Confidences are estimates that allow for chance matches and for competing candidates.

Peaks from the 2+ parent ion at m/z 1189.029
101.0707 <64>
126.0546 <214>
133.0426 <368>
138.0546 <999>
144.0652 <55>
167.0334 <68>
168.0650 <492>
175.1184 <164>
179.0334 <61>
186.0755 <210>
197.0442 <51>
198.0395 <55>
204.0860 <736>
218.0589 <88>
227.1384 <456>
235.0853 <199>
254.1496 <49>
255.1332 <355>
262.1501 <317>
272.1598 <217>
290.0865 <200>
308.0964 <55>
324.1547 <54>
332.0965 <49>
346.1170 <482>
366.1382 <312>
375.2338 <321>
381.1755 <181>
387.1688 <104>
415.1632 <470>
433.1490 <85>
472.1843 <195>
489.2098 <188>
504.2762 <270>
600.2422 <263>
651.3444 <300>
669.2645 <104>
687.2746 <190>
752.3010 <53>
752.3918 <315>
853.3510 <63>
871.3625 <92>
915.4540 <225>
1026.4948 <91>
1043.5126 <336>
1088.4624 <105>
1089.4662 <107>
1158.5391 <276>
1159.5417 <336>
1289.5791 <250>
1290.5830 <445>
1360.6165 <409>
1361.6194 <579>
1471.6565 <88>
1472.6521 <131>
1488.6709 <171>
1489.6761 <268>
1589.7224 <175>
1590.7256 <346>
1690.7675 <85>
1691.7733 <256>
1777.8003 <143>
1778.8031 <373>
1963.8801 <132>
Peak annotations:
mz,ion
175.12,y1+
262.15,y2+
375.23,y3+
504.28,y4+
651.34,y5+
752.39,y6+
915.45,y7+
1043.51,y8+
1158.54,y9+
1289.58,y10+
1360.62,y11+
1488.67,y12+
1589.72,y13+
1690.77,y14+
1777.80,y15+
255.13,b2+
415.16,b3+
472.18,b4+
600.24,b5+
687.27,b6+
1088.46,b10+
1026.49,y8-NH3+
1471.66,y12-NH3+
669.26,b6-H2O+
871.36,b8-H2O+
227.14,a2+
387.17,a3+
218.06,int(C(cam)G)
346.12,int(C(cam)GQ)
433.15,int(C(cam)GQS)
101.07,immonium Q
133.04,immonium C(cam)
1089.47,b10+ isotope
1159.54,y9+ isotope
1361.62,y11+ isotope
1472.65,y12-NH3+ isotope
1489.68,y12+ isotope
Possible sequences:
  (+26)-DLC(cam)GQSTTQAMDQYTFELSR (0.90)
Calculated mass: 2376.0362 Da; Explained intensity: 59%

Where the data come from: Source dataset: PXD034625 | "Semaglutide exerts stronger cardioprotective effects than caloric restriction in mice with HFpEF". Derived from Mus musculus. Conditions of this sample: material: blood plasma. For digestion, trypsin was used. The data were collected using HCD fragmentation.